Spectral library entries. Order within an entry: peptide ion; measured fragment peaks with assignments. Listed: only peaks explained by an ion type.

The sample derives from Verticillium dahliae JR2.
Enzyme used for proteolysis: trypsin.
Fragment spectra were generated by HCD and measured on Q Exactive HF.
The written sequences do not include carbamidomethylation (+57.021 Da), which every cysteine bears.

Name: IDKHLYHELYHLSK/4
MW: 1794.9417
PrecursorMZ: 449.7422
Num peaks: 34
129.102 999 y1-H2O
130.086 291 y1-NH3
136.076 486 Y immonium
147.113 319 y1
201.123 206 a2
216.133 161 y2-H2O
223.155 255 int(HL-CO)
229.118 85 b2
234.146 677 y2
242.647 73 y4^2
244.129 161 int(DK)
251.150 565 int(HL)
267.108 131 int(HE)
273.135 67 int(YH-CO)
301.130 251 int(YH)
340.185 58 b3-NH3
347.229 346 y3
414.213 315 int(HLY)
454.241 66 b7^2
476.260 187 b4-H2O
480.583 67 y11^3
484.284 214 y4
494.268 152 b4
513.771 162 y8^2
518.763 169 b8^2
543.256 149 int(LYHE)
561.623 182 y13^3
647.342 217 y5
711.362 59 y11-H2O^2
711.868 82 y11-NH3^2
720.375 232 y11^2
760.431 161 y6
871.464 72 y7-H2O
889.474 225 y7
Certainty: very high

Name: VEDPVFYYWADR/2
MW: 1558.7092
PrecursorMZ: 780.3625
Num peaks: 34
120.081 165 F immonium
136.076 172 Y immonium
158.093 28 y1-NH3
159.091 54 W immonium
169.134 487 int(PV-CO)
175.119 421 y1
185.092 93 int(DP-CO)
197.129 340 int(PV)
201.124 565 a2
213.088 136 int(DP)
219.149 60 int(VF-CO)
227.066 26 int(ED-H2O)
229.119 353 b2
245.077 106 int(ED)
247.143 89 int(VF)
312.156 205 int(DPV)
342.129 30 int(EDP)
344.145 265 b3
344.196 162 int(PVF)
361.184 124 y3
423.191 31 b4-H2O
441.197 88 b4
459.225 60 int(DPVF)
474.203 32 int(FYY)
507.265 29 int(PVFY)
540.266 54 b5
547.264 227 y4
670.323 26 int(PVFYY)
710.327 402 y5
873.391 578 y6
1020.459 999 y7
1119.526 217 y8
1216.578 637 y9
1331.607 242 y10
Certainty: very high

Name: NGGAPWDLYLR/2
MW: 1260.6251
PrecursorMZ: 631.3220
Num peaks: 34
87.056 17 a1
88.040 17 D immonium
136.076 70 Y immonium
141.102 24 int(AP-CO)
144.077 55 a2
155.045 49 b2-NH3
159.091 35 W immonium
169.097 20 int(AP)
172.072 490 b2
175.119 187 y1
186.087 44 int(GGA)
201.124 54 int(DL-CO)
211.083 39 b3-H2O
212.067 81 b3-NH3
229.094 931 b3
229.116 33 int(DL)
256.144 91 int(PW-CO)
272.135 44 a4
282.117 20 b4-H2O
283.103 65 b4-NH3
284.140 86 int(PW)
288.202 58 y2
300.130 145 b4
399.168 103 int(PWD)
451.269 77 y3
481.759 308 y7^2
512.251 21 int(PWDL)
564.352 240 y4
679.378 189 y5
865.460 171 y6
945.486 20 y7-NH3
962.510 999 y7
1033.544 51 y8
1090.565 63 y9
Certainty: very high

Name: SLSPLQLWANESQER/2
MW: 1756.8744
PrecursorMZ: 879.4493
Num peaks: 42
157.097 41 int(SP-CO)
159.092 62 W immonium
173.129 221 a2
175.119 154 y1
183.149 216 int(PL-CO)
185.093 83 int(SP)
201.124 212 b2
211.145 167 int(PL)
214.156 52 int(LQ-CO)
242.150 108 int(LQ)
270.145 42 b3-H2O
280.166 98 int(LSP-H2O)
288.155 84 b3
298.177 62 int(LSP)
304.163 96 y2
339.203 624 int(PLQ)
367.196 36 b4-H2O
385.208 38 b4
426.236 145 int(SPLQ)
432.221 47 y3
452.289 162 int(PLQL)
498.291 38 b5
519.253 192 y4
621.796 56 y10-H2O^2
626.347 38 b6
638.367 47 int(PLQLW)
648.295 95 y5
727.365 59 y12-NH3^2
735.872 168 y12^2
739.433 41 b7
762.339 311 y6
779.391 49 y13^2
816.354 39 y7-NH3
833.376 682 y7
1002.431 40 y8-NH3
1019.455 999 y8
1132.540 604 y9
1243.569 88 y10-NH3
1260.599 286 y10
1373.677 70 y11
1470.743 148 y12
1557.762 49 y13
Certainty: very high

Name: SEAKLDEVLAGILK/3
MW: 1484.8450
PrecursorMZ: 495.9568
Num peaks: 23
129.102 835 y1-H2O
130.087 134 y1-NH3
147.113 401 y1
185.129 86 int(LA)
189.087 699 a2
200.139 404 int(AK)
217.082 353 b2
242.150 588 int(LAG)
260.197 684 y2
288.121 64 b3
355.234 279 int(LAGI)
416.212 62 b4
430.306 570 y4
501.341 999 y5
529.301 96 b5
557.294 131 b11^2
614.423 937 y6
635.399 67 y12^2
644.326 78 b6
713.487 106 y7
773.369 722 b7
872.435 262 b8
1070.646 100 y10
Certainty: very high

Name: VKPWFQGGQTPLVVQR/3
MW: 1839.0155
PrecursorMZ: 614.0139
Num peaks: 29
159.092 137 W immonium
175.119 134 y1
186.088 31 int(QG)
211.144 134 b2-NH3
226.155 31 int(KP)
228.171 151 b2
243.109 18 int(QGG)
256.145 117 int(PW-CO)
276.134 41 int(FQ)
284.139 257 int(PW)
286.151 53 y2-NH3
303.178 86 y2
310.211 68 int(PLV)
356.229 222 y6^2
402.248 238 y3
431.209 93 int(PWF)
501.315 399 y4
559.266 84 int(PWFQ)
673.311 42 int(PWFQGG)
694.423 17 y6-NH3
711.452 999 y6
812.504 128 y7
1028.525 40 b9
1036.589 46 y10-H2O
1054.593 39 y10
1129.579 17 b10
1182.669 15 y11
1312.719 16 y12-NH3
1329.721 49 y12
Certainty: very high